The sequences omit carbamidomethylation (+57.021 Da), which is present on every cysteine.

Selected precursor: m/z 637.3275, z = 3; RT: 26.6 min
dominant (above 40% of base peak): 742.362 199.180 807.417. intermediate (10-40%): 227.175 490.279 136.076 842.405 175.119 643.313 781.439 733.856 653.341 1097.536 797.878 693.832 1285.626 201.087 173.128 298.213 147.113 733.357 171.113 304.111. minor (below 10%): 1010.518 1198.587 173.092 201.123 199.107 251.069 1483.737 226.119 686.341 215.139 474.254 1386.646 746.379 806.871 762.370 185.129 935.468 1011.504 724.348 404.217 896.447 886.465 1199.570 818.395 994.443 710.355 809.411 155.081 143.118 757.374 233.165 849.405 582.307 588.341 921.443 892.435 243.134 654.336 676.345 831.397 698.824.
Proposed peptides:
- LIAEPTSTSNDKYPFAR - 0.99
Formula: C85H132N22O28; Monoisotopic mass: 1908.9581 Da; Precursor mass error: +1.3 ppm
Peak annotations:
- imm(Y), 136.076
- int. PT-CO, 171.113
- int. AE-CO, 173.092
- y(1)+, 175.119
- int. IA, 185.129
- int. PT, 199.107
- a(2)+, 199.180
- int. AE, 201.087
- b(2)+, 227.175
- b(3)+, 298.213
- y(4)+, 490.279
- y(11)++, 643.313
- y(5)+, 653.341
- y(12)++, 693.832
- y(13)-H2O++, 733.357
- y(13)-NH3++, 733.856
- y(13)++, 742.362
- y(6)+, 781.439
- y(14)-H2O++, 797.878
- y(15)++, 842.405
- y(8)+, 1010.518
- y(9)+, 1097.536
- y(10)+, 1198.587
- y(11)+, 1285.626
- y(12)+, 1386.646
- y(13)+, 1483.737

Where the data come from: Species of origin: Pocillopora acuta. Sample details: material: whole larvae (pool of 10); time: planula larva. Digestion was done with trypsin. Acquisition: HCD on Q Exactive HF.